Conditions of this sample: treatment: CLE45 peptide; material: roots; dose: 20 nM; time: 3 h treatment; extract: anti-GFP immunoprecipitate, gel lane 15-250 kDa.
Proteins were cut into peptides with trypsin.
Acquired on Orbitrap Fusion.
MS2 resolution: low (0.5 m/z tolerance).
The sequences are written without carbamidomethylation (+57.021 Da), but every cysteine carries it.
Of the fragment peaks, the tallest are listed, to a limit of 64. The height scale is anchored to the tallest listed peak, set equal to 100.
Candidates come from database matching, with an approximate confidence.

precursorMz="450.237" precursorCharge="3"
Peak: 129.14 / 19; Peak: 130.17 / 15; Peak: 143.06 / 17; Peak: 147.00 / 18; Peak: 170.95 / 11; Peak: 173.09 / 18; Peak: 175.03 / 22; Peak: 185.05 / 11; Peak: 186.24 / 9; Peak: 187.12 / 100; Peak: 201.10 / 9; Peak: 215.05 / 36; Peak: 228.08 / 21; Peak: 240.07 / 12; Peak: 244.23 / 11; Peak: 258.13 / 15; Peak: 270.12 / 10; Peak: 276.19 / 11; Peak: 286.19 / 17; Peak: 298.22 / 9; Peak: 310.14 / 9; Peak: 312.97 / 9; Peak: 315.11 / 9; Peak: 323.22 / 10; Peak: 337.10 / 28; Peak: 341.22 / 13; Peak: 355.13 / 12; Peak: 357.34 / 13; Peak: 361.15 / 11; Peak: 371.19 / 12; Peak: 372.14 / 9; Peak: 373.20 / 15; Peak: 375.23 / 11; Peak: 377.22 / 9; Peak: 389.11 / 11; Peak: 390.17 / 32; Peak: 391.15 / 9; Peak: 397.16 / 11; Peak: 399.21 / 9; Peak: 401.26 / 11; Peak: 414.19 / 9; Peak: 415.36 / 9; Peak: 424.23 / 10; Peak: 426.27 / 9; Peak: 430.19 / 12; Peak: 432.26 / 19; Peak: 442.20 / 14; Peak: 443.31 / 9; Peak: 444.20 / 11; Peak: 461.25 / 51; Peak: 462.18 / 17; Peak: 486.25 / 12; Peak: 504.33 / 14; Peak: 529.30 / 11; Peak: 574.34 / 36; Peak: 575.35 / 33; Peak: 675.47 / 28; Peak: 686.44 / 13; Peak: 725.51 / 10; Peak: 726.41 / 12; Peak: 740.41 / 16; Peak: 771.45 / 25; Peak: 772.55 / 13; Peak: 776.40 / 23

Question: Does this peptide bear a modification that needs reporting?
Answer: No reportable modification.

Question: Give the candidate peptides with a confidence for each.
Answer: DVASSITTIANEK, very strong

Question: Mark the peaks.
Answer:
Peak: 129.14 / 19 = y(1)-H2O; Peak: 130.17 / 15 = unknown; Peak: 143.06 / 17 = unknown; Peak: 147.00 / 18 = unknown; Peak: 170.95 / 11 = unknown; Peak: 173.09 / 18 = unknown; Peak: 175.03 / 22 = unknown; Peak: 185.05 / 11 = unknown; Peak: 186.24 / 9 = unknown; Peak: 187.12 / 100 = a(2); Peak: 201.10 / 9 = unknown; Peak: 215.05 / 36 = b(2); Peak: 228.08 / 21 = unknown; Peak: 240.07 / 12 = unknown; Peak: 244.23 / 11 = unknown; Peak: 258.13 / 15 = a(3) or y(2)-H2O; Peak: 270.12 / 10 = unknown; Peak: 276.19 / 11 = y(2); Peak: 286.19 / 17 = b(3); Peak: 298.22 / 9 = unknown; Peak: 310.14 / 9 = unknown; Peak: 312.97 / 9 = unknown; Peak: 315.11 / 9 = unknown; Peak: 323.22 / 10 = unknown; Peak: 337.10 / 28 = unknown; Peak: 341.22 / 13 = unknown; Peak: 355.13 / 12 = b(4)-H2O; Peak: 357.34 / 13 = unknown; Peak: 361.15 / 11 = unknown; Peak: 371.19 / 12 = unknown; Peak: 372.14 / 9 = unknown; Peak: 373.20 / 15 = b(4); Peak: 375.23 / 11 = unknown; Peak: 377.22 / 9 = unknown; Peak: 389.11 / 11 = unknown; Peak: 390.17 / 32 = y(3); Peak: 391.15 / 9 = y(3) 13C; Peak: 397.16 / 11 = unknown; Peak: 399.21 / 9 = unknown; Peak: 401.26 / 11 = unknown; Peak: 414.19 / 9 = unknown; Peak: 415.36 / 9 = unknown; Peak: 424.23 / 10 = unknown; Peak: 426.27 / 9 = unknown; Peak: 430.19 / 12 = unknown; Peak: 432.26 / 19 = a(5); Peak: 442.20 / 14 = b(5)-H2O; Peak: 443.31 / 9 = unknown; Peak: 444.20 / 11 = unknown; Peak: 461.25 / 51 = y(4); Peak: 462.18 / 17 = y(4) 13C; Peak: 486.25 / 12 = unknown; Peak: 504.33 / 14 = unknown; Peak: 529.30 / 11 = unknown; Peak: 574.34 / 36 = y(5); Peak: 575.35 / 33 = unknown; Peak: 675.47 / 28 = y(6); Peak: 686.44 / 13 = unknown; Peak: 725.51 / 10 = unknown; Peak: 726.41 / 12 = unknown; Peak: 740.41 / 16 = unknown; Peak: 771.45 / 25 = unknown; Peak: 772.55 / 13 = unknown; Peak: 776.40 / 23 = y(7)

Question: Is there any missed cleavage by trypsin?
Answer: None present.

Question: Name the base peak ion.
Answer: That peak, m/z 187.12, is a(2): the first 2 residues (DV), charge 1+, minus CO.

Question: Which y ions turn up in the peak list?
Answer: y2, y3, y4, y5, y6 and y7.